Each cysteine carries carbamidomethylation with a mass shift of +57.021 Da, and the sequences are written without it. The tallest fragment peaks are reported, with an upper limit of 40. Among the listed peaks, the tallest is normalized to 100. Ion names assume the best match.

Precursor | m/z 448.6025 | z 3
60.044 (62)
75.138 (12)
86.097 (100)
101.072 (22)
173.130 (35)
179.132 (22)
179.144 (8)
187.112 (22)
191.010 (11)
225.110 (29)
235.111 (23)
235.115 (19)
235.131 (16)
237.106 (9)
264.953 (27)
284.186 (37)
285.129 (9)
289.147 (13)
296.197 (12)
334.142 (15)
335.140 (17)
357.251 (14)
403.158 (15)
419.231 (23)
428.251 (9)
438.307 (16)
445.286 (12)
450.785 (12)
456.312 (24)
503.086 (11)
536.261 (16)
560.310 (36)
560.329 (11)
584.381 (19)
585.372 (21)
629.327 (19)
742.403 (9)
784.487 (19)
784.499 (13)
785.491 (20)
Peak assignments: {"imm. L/I": 86.097, "imm. S": 60.044, "b5": 560.310, "y4": 456.312, "a2": 235.111, "imm. Q": 101.072, "y5": 584.381, "y7": 784.487, "b6-18": 629.327, "y4-18": 438.307, "b3": 334.142, "y3": 357.251, "internal-FALL": 445.286, "internal-SLQV": 428.251, "b7-18": 742.403}
Peptide call: DFALLSLQVPLK (0.90)
Calculated mass: 1342.7860 Da
Share of listed intensity explained: 47%
Precursor neutral mass: 1342.786 Da
Residues whose order the peaks leave open: D1-A3, S6-L7, P10-K12

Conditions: Species of origin: Homo sapiens. The sample: run type: pooled QC; method: iterative MS/MS, 8 µl injection, HSA/immunoglobulin depleted. The proteins underwent trypsin digestion. For these spectra the fragmentation method was CID.